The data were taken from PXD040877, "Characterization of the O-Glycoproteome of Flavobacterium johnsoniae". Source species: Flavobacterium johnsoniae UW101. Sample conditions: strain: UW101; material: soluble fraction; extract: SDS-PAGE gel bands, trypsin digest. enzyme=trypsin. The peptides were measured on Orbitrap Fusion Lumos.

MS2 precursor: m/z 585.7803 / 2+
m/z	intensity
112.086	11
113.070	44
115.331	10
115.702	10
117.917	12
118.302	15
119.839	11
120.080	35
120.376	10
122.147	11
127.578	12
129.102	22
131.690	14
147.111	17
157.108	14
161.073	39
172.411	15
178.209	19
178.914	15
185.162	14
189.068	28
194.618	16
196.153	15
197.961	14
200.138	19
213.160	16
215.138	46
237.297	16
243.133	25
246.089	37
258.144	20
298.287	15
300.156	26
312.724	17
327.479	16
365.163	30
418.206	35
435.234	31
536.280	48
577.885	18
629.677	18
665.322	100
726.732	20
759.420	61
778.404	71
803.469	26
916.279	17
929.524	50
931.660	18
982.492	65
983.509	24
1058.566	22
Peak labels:
435.234: y3 +PYR
536.280: y4 +T
665.322: y5 +E
778.404: y6 +I
982.492: y8 +GF
189.068: b2 +GM
246.089: b3 +G
157.108: y1-H2O
418.206: y3-NH3
161.073: a2
112.086: imm R-NH3
120.080: imm F
Match: GMGFIETPYR
Match probability: 0.99
Also possible: none close
Formula: C53H79N13O15S; Theoretical neutral mass: 1169.5539 Da; Error: -6.7 ppm; Matched intensity: 39%; Bonds covered: 6 of 9; Protein: DNA-directed RNA polymerase subunit beta (rpoB, A5FIJ3); Residues: 543-552; Taxon: Flavobacterium johnsoniae; Observed mass: 1169.546 Da; Order not shown by the fragments: G1-M2, P8-R10